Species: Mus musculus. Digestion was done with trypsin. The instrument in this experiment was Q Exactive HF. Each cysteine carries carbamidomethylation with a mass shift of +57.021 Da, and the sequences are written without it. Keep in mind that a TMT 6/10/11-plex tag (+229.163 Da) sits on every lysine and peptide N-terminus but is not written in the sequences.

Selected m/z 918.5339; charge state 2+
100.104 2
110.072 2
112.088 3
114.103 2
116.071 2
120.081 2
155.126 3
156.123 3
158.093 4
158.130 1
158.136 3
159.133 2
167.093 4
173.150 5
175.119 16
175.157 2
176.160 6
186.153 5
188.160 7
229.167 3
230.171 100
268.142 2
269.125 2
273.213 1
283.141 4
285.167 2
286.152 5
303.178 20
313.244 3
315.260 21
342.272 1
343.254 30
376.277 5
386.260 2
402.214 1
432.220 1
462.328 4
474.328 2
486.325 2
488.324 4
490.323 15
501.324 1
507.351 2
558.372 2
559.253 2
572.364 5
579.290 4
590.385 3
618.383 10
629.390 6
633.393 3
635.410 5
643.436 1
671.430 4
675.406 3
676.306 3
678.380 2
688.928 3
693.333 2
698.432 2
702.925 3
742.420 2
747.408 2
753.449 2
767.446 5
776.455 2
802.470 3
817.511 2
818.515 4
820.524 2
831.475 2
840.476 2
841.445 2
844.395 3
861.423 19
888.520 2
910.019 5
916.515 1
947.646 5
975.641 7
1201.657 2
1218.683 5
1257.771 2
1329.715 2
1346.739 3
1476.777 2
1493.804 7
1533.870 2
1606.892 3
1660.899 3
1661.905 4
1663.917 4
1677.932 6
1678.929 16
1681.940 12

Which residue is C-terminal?
Arginine, R.

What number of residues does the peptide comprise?
The peptide is 11 residues long.

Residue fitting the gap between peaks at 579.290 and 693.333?
For a gap of 114.043, the match is asparagine (N), with residue mass 114.043.

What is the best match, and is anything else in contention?
LFQKPANFEQR (99%)

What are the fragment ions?
112.088 [Imm-R-NH3]; 120.081 [Imm-F]; 158.093 [y1-NH3+]; 175.119 [y1+]; 230.171 [tag ion]; 283.141 [internal PAN]; 285.167 [y2-H2O+]; 286.152 [y2-NH3+]; 303.178 [y2+]; 315.260 [a1+]; 343.254 [b1+]; 432.220 [y3+]; 462.328 [a2+]; 486.325 [internal QK]; 490.323 [b2+]; 559.253 [internal PANFE]; 572.364 [b6++]; 579.290 [y4+]; 590.385 [a3+]; 618.383 [b3+]; 629.390 [b7++]; 633.393 [internal FQK]; 676.306 [y5-NH3+]; 693.333 [y5+]; 702.925 [b8++]; 747.408 [y10++]; 767.446 [b9++]; 831.475 [b10++]; 844.395 [y7-NH3+]; 861.423 [y7+]; 910.019 [precursor-NH3++]; 947.646 [a4+]; 975.641 [b4+]; 1201.657 [y8-NH3+]; 1218.683 [y8+]; 1257.771 [b7+]; 1329.715 [y9-NH3+]; 1346.739 [y9+]; 1476.777 [y10-NH3+]; 1493.804 [y10+]